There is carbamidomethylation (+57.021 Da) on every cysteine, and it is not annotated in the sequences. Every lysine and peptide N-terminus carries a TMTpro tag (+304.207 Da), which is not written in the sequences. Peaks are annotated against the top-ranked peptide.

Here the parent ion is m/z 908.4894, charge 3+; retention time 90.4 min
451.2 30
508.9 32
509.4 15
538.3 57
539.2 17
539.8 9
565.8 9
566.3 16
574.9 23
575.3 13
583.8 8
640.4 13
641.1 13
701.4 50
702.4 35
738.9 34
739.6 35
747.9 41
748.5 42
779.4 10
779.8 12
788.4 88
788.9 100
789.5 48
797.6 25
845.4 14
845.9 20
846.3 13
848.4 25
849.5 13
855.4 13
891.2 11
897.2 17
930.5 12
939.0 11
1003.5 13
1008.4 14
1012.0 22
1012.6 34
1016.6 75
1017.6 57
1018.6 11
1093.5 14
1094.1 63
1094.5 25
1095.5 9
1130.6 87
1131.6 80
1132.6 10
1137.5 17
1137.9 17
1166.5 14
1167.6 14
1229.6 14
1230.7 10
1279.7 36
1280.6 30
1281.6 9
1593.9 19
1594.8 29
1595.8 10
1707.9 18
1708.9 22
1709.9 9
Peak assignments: 451.2 y1 | 538.3 y2 | 701.4 y3 | 848.4 y4 | 1016.6 y6 | 508.9 y6^2+ | 1130.6 y7 | 565.8 y7^2+ | 1229.6 y8 | 779.8 y11^2+ | 1008.4 b6 | 1166.5 b8 | 583.8 b8^2+ | 1279.7 b9 | 640.4 b9^2+ | 747.9 b11^2+ | 1593.9 b12 | 797.6 b12^2+ | 1707.9 b13 | 1012.0 b16^2+ | 1094.1 b17^2+ | 1137.5 b18^2+ | 738.9 b11-H2O^2+ | 788.4 b12-H2O^2+ | 845.4 b13-H2O^2+ | 539.2 y2 isotope | 849.5 y4 isotope | 1017.6 y6 isotope | 1230.7 y8 isotope | 1280.6 b9 isotope | 1708.9 b13 isotope
Likeliest peptide: AIEQDFSAINTVNPAFYSK
P(correct): 0.99
Modifications: only the fixed ones
Elemental formula: C112[13C]14H193N25[15N]4O37
Calculated monoisotopic mass: 2722.4463 Da
Precursor mass error: +0.0 ppm
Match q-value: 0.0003
Protein: Dipeptide-binding ABC transporter, periplasmic substrate-binding component (KY5_5211, A0A291QEU3)
Protein positions: 289-307

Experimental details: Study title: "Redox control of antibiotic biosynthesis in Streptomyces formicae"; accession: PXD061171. The biological material was derived from Streptomyces formicae. Conditions of this sample: material: whole-cell biomass; medium: SFM agar; time: 5 days growth. The protein sample was treated with trypsin for digestion. Acquisition: CID on Orbitrap Eclipse. Fragment tolerance: 0.5 m/z.